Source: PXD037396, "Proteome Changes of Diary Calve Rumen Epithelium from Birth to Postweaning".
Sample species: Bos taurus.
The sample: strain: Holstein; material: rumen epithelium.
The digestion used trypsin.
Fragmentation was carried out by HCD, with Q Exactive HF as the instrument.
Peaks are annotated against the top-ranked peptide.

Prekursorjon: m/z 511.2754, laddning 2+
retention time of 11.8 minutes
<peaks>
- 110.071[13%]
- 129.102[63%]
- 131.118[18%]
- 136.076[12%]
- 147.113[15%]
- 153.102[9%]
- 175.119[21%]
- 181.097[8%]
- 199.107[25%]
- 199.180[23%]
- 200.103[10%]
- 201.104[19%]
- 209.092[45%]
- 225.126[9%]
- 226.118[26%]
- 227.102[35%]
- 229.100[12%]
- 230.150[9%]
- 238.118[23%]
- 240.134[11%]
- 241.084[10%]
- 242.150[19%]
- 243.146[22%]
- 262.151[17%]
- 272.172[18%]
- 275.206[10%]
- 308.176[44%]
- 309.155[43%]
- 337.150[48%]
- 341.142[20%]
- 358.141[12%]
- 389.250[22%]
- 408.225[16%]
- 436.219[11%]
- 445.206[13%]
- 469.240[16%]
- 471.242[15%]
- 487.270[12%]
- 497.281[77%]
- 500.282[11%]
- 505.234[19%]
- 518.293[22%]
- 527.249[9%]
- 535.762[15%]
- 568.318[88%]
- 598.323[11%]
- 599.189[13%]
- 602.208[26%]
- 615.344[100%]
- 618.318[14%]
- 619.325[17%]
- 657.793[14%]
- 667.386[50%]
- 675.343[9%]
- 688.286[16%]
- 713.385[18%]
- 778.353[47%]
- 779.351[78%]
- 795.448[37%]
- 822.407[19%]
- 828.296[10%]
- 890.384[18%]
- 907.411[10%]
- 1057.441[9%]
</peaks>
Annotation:
| m/z | ion |
|---|---|
| 175.119 | y1 |
| 272.172 | y2 |
| 497.281 | y5 |
| 568.318 | y6 |
| 667.386 | y7 |
| 795.448 | y9 |
| 227.102 | b2 |
| 209.092 | b2-H2O |
| 337.150 | b4-H2O |
| 436.219 | b5-H2O |
| 675.343 | b8-H2O |
| 199.107 | a2 |
| 226.118 | PGA internal |
| 240.134 | APA internal |
| 242.150 | AVA internal |
Putative IDs:
* EPGAVAPAGPR [99%]
Explained intensity: 34%
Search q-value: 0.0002
From protein: Chromosome 23 C6orf132 homolog (C23H6orf132, A0A3Q1LLX1)
Organism: Bos taurus
Measured neutral mass: 1020.536 Da
Likely co-fragmented peptide: KETKPEPMEEDLPENKK (4+, m/z 511.26): y1 147.113, y2 275.206, y3 389.250, y4 518.293, y5 615.344, b6 713.385